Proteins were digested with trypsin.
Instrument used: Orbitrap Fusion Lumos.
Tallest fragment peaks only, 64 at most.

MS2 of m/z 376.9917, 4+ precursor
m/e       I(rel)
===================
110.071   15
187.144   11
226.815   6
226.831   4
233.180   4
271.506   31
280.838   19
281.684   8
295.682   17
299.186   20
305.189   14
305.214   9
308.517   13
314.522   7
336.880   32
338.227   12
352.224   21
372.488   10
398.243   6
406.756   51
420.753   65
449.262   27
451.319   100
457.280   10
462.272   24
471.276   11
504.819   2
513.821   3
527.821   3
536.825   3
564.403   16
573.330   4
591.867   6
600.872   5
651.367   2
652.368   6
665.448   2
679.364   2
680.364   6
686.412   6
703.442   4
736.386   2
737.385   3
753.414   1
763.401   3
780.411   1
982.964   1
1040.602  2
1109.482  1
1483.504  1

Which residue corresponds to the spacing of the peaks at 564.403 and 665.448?
The gap amounts to 101.045; the matching residue is threonine (T) at residue mass 101.048.

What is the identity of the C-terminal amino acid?
K, that is, lysine.

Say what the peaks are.
* 451.319 = y1
* 564.403 = y2
* 665.448 = y3
* 295.682 = b2²⁺
* 703.442 = b3
* 352.224 = b3²⁺
* 420.753 = b4²⁺
* 280.838 = b4³⁺
* 471.276 = b5²⁺
* 314.522 = b5³⁺
* 527.821 = b6²⁺
* 513.821 = y6-H2O²⁺
* 573.330 = b2-NH3
* 686.412 = b3-NH3
* 462.272 = b5-H2O²⁺
* 372.488 = p-H2O⁴⁺
* 110.071 = imm. H
* 305.214 = cleaved tag

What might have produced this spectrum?
[+304.2071]-RELHTIK[+304.2071]
Estimated confidence: near certain

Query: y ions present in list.
y1, y2 and y3.

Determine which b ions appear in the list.
b2, b3, b4, b5 and b6.

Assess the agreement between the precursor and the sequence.
From the calculated m/z, 376.9918, an error of -0.4 ppm follows.